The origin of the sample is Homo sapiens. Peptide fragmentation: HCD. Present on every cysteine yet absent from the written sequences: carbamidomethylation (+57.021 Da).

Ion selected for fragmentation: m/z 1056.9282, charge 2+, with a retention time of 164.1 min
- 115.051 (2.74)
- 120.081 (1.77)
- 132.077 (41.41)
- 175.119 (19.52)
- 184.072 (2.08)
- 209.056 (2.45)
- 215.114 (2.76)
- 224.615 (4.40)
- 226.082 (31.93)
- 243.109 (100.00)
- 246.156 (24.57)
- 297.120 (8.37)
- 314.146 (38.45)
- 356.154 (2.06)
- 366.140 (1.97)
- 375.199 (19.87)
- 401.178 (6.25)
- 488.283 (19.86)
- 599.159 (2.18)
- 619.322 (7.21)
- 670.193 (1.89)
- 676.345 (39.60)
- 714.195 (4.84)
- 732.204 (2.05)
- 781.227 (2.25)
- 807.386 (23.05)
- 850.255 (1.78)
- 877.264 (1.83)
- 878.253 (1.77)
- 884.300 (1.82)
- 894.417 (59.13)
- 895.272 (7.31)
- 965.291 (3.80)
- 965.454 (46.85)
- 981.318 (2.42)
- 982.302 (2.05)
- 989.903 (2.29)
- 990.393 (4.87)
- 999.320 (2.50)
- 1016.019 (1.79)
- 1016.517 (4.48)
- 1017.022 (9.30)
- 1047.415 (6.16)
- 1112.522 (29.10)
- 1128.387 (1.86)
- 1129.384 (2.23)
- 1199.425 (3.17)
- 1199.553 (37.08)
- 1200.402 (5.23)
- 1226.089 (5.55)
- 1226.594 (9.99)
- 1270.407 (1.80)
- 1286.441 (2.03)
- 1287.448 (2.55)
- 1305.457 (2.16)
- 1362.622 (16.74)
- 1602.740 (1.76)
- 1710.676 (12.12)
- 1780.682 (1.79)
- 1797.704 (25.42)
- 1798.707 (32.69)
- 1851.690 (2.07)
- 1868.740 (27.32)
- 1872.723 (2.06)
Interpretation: QASCGSCYSFASMGMLEAR, probability 90%
Elemental formula: C85H133N25O30S4
Calculated monoisotopic mass: 2111.8533 Da
Cleavages seen: 12 of 18
Observed mass: 2111.842 Da
Assignments: 120.081 F immonium, 175.119 y1, 246.156 y2, 375.199 y3, 488.283 y4, 619.322 y5, 676.345 y6, 807.386 y7, 894.417 y8, 965.454 y9, 1112.522 y10, 1199.553 y11, 1362.622 y12